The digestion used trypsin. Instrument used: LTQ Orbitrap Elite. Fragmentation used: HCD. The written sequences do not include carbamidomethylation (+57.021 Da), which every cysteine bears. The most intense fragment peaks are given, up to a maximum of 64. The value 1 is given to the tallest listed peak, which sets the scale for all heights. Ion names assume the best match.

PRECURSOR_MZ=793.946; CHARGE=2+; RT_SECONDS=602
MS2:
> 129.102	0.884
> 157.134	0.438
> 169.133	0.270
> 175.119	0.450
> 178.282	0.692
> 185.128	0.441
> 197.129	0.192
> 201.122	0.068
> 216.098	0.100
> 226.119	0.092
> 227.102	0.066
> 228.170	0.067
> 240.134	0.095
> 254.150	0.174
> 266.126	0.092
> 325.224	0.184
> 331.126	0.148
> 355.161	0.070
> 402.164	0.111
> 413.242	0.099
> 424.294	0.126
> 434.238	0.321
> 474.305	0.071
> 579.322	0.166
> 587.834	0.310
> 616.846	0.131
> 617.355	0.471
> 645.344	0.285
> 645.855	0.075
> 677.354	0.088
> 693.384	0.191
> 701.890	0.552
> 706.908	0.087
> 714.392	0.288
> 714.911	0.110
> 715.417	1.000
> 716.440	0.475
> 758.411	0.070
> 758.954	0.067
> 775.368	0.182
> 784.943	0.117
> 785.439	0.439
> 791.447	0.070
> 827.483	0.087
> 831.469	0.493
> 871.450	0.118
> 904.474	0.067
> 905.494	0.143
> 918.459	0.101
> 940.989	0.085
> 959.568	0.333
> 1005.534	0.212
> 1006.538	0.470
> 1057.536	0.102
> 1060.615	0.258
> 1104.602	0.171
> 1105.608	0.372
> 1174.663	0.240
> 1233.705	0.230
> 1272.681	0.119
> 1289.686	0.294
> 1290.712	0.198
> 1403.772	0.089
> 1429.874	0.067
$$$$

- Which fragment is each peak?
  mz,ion
701.890,y12^2
831.469,y7
716.440,y6
175.119,y1
185.128,b2
785.439,prec-NH3^2
157.134,a2
959.568,y8
587.834,y10^2
1289.686,y11
645.344,y11^2
1060.615,y9
1174.663,y10
693.384,y12-NH3^2
579.322,y10-NH3^2
331.126,internal DNT
871.450,b8
784.943,prec-H2O^2
413.242,b4
474.305,y4

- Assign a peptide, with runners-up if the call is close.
  * ALLDNTKDKNTVVR, 0.99

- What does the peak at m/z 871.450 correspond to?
  The m/z 871.450 peak is b8, meaning the first 8 residues (ALLDNTKD), charge 1+.

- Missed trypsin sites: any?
  Cleavage did not occur after K7 and K9; the total is 2.

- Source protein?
  Stalled ribosome sensor GCN1 (Gcn1, E9PVA8), residues 2596 to 2609.

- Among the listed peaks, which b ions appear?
  b2, b4 and b8.